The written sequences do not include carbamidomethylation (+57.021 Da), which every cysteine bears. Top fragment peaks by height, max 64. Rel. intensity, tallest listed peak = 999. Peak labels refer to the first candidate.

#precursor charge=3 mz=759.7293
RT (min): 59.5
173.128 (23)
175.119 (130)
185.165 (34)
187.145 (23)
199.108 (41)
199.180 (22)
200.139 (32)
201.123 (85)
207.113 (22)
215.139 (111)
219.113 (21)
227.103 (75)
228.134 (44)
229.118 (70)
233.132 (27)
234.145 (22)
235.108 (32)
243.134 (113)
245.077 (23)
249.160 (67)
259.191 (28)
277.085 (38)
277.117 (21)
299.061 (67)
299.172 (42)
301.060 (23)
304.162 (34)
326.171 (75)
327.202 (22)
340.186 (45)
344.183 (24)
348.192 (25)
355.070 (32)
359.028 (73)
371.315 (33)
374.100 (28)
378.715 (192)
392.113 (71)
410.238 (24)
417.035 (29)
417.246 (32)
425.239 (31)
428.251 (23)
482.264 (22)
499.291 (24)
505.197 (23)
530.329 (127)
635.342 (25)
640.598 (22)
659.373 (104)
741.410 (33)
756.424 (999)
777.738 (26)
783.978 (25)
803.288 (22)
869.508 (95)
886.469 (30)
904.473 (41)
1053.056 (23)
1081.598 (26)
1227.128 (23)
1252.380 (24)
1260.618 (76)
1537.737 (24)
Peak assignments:
mz,ion
175.119,y(1) +R
304.162,y(2) +E
417.246,y(3) +L
530.329,y(4) +L
659.373,y(5) +E
756.424,y(6) +P
378.715,y(6)²⁺
869.508,y(7) +I
1260.618,y(10) +DEM(ox)
243.134,b(2) +LE
344.183,b(3) +T
741.410,b(7)
904.473,b(8) +Y
326.171,b(3)-H2O
425.239,b(4)-H2O
886.469,b(8)-H2O
215.139,a(2)
173.128,int TV-CO
199.108,int PE-CO
200.139,int NL-CO
201.123,int TV
207.113,int AY-CO
227.103,int PE
228.134,int NL
229.118,int LD
235.108,int AY
245.077,int DE
277.085,int EM(ox)
299.172,int NLA
327.202,int VNL
340.186,int IPE
348.192,int LAY
374.100,int DEM(ox)-H2O
392.113,int DEM(ox)
428.251,int TVNL
505.197,int LDEM(ox)
Possible identities:
1) LETVNLAYLDEM(ox)IPELLER [confident, 99%]
Elemental formula: C101H165N23O34S; Precursor error: +2.2 ppm; Cleavages seen: 12 of 18; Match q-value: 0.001; Organism: Methanothermobacter thermautotrophicus; Order taken from the database: L1-E2, V4-A7, D10-M12

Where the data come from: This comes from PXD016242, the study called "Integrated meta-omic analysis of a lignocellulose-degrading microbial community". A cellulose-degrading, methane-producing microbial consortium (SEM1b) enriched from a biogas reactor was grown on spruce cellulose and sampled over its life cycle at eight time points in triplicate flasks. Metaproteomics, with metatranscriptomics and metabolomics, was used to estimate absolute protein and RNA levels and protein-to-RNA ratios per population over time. Sample conditions: organism: SEM1b microbial consortium (Ruminiclostridium thermocellum, Coprothermobacter proteolyticus, Methanothermobacter thermautotrophicus and others); material: cells from culture; medium: spruce cellulose medium; time: 13 h. enzyme=trypsin. The spectra come from Q Exactive, and fragmentation was by HCD.